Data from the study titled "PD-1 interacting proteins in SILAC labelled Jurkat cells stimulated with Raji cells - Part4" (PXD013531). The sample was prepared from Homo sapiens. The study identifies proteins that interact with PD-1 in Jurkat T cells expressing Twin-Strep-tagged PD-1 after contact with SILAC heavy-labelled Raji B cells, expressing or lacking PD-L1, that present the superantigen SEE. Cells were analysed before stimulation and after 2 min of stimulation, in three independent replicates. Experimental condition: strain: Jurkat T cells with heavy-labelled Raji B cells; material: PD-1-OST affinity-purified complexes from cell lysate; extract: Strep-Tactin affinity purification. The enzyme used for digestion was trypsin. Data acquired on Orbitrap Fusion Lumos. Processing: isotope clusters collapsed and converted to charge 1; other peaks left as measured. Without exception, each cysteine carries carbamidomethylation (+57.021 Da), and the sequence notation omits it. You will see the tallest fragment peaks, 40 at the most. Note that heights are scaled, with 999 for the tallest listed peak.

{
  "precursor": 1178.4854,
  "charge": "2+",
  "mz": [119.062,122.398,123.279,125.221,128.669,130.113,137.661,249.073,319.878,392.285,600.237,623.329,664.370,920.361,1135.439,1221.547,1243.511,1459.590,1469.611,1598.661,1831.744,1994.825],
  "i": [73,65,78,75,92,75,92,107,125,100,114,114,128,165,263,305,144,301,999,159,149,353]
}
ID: IEEEEQEPEPPEPFEYIDD + a sodium ion in place of a proton (+21.982 Da) (site open), probability 40%
Fragment ions:
y2: 249.073
y7: 920.361
y10: 1243.511
y12: 1469.611
y13: 1598.661
b15: 1831.744
b16: 1994.825